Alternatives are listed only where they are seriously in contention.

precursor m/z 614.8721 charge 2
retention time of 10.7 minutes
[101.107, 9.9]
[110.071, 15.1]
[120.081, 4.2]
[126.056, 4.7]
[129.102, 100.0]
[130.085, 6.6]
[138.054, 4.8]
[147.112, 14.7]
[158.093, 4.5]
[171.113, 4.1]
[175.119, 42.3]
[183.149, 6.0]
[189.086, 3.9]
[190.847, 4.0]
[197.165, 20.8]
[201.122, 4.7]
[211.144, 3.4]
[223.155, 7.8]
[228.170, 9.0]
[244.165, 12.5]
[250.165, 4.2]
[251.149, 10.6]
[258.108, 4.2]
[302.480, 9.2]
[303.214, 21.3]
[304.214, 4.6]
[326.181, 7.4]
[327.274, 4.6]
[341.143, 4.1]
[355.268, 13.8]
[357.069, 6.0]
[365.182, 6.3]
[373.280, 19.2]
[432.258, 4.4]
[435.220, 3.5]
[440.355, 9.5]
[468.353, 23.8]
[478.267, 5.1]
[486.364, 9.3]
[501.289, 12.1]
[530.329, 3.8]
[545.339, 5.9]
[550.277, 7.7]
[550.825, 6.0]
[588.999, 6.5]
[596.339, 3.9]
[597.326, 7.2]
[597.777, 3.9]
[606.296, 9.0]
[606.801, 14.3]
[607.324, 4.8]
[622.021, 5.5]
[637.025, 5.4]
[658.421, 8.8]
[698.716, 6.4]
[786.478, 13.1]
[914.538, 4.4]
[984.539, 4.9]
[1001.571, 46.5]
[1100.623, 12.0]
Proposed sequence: KVSQQILEKR - high, 99%
Modified residues: none | Formula: C53H97N17O16 | Calculated monoisotopic mass: 1227.7299 Da | Mass error: -0.2 ppm | Explained intensity: 32% | Cleavages seen: 9 of 9 | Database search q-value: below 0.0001 | Neutral mass: 1227.730 Da
Identified fragments: 101.11 -> a1 | 158.09 -> y1-NH3 | 175.12 -> y1 | 211.14 -> b2-NH3 | 228.17 -> b2 | 303.21 -> y2 | 432.26 -> y3 | 501.29 -> y8^2+ | 545.34 -> y4 | 550.83 -> y9^2+ | 658.42 -> y5 | 786.48 -> y6 | 914.54 -> y7 | 984.54 -> y8-NH3 | 1001.57 -> y8 | 1100.62 -> y9

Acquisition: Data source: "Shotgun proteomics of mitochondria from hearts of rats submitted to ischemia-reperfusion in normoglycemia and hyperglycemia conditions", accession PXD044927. The sample was obtained from Rattus norvegicus. Study of how hyperglycemia affects heart sensitivity to ischemia-reperfusion. Isolated rat hearts were perfused ex vivo with normoglycemic or hyperglycemic Krebs-Henseleit buffer and submitted to ischemia-reperfusion, and cardiac mitochondria were analysed by label-free shotgun proteomics. Sample details: material: cardiac mitochondria; treatment: ex vivo ischemia-reperfusion; medium: hyperglycemic Krebs-Henseleit buffer. Enzyme: trypsin. Spectra from Q Exactive HF.